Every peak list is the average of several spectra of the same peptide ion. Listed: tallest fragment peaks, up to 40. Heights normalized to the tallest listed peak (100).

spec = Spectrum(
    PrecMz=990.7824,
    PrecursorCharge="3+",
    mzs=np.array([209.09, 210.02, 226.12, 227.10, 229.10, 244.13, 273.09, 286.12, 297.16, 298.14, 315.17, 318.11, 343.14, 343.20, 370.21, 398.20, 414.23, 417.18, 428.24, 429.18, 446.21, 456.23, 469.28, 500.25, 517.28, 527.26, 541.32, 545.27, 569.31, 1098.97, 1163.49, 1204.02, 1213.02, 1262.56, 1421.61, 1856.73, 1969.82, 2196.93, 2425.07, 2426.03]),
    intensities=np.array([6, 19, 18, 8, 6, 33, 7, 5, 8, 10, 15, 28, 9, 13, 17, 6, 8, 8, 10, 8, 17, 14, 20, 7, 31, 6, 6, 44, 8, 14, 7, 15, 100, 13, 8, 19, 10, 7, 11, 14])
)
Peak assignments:
y25++ 1421.61
b2 244.13
b3 315.17
b4 446.21
b5 545.27
b2-H2O 226.12
b2-NH3 227.10
b3-H2O 297.16
b3-NH3 298.14
b4-NH3 429.18
b5-H2O 527.26
a5 517.28
PMG internal 286.12
DAM internal 318.11
PMGG internal 343.14
DAMV internal 417.18
PMGGL internal 456.23
PMGGLL internal 569.31
Rank 1: KDAMVPMGGLLCMKDNSFFDVYTECR, tentative

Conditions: Species sampled: Escherichia coli. The fragments were produced by HCD.